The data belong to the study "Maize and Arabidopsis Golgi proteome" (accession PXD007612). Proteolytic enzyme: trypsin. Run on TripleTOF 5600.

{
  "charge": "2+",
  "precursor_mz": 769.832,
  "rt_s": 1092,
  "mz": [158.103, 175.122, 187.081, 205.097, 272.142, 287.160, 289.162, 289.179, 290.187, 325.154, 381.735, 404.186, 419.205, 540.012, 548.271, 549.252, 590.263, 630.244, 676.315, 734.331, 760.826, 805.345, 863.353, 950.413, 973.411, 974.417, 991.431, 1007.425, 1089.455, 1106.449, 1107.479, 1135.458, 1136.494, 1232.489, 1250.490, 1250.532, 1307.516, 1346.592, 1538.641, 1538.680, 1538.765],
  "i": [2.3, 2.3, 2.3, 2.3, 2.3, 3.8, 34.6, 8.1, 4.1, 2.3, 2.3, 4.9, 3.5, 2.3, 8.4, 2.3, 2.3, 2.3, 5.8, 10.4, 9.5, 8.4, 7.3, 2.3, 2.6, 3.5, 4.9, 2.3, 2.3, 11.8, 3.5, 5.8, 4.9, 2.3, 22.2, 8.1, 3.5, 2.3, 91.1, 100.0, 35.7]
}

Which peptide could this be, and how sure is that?
#1 [+42.0106]-SFRDQESGGEDGGR: 99%

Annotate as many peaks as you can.
parent 1538.641, y3 289.162, b11 1250.490, y11 1106.449, y8 734.331, parent-H2O 2+ 760.826, b6 805.345, y9 863.353, b5 676.315, b10 1135.458, y10 991.431, y4 404.186, y10-NH3 974.417, int. FRD 419.205, a10 1107.479, b12 1307.516, y10-H2O 973.411, y3-NH3 272.142, y7-NH3 630.244, y1 175.122, y6 590.263, b11-H2O 1232.489

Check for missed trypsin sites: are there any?
The number of missed sites is 1: after R3.

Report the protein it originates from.
Sugar transporter ERD6-like 4 (Zm00014a_003766, A0A3L6DTD2, Zea mays), residues 2 to 15; the same sequence is also encoded elsewhere (other genes: 2).